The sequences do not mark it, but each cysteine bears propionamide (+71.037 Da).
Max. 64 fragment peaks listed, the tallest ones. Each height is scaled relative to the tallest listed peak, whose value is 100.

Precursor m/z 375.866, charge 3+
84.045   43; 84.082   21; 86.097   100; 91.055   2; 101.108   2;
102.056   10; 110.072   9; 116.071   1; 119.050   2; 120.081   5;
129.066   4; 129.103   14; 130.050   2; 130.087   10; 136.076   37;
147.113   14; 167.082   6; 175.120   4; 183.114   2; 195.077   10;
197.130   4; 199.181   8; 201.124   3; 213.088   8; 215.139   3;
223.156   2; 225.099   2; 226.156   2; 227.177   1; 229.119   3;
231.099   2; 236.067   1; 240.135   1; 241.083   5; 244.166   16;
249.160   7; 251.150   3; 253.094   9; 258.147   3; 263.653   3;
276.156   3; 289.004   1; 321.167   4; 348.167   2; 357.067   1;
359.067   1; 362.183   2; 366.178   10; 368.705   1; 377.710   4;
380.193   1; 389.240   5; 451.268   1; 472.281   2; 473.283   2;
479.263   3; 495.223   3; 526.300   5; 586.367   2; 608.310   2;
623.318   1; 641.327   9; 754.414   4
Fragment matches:
y1 +K	147.11
y2 +E	276.16
y3 +L	389.24
y4 +H	526.30
y4^2	263.65
y5 +D	641.33
y5^2	321.17
y6 +L	754.41
y6^2	377.71
y1-H2O	129.10
y1-NH3	130.09
y2-H2O	258.15
y5-H2O	623.32
y6-H2O^2	368.71
b2-H2O	241.08
a1	102.06
a2	231.10
internal LL-CO	199.18
internal LD-CO	201.12
internal HL-CO	223.16
internal DH-CO	225.10
internal LL	227.18
internal LD	229.12
internal HL	251.15
internal DH	253.09
internal HLE-H2O	362.18
internal LDH	366.18
internal HLE	380.19
internal LLDH	479.26
internal DHLE	495.22
imm. E-H2O	84.05
imm. K-NH3	84.08
imm. L/I	86.10
imm. K	101.11
imm. H	110.07
Match: EELLDHLEK 99%
Mods: none
Theoretical neutral mass: 1124.5714 Da
Matched intensity: 71%
Protein's organism: Homo sapiens
Order taken from the database: E1-L3

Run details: The origin of the sample is Homo sapiens. Conditions of this sample: material: primary hepatic stellate cells; treatment: vehicle (PBS); time: 1 h; extract: anti-His tag co-immunoprecipitation. Digestion: trypsin. Run on Orbitrap Fusion, fragmented with HCD.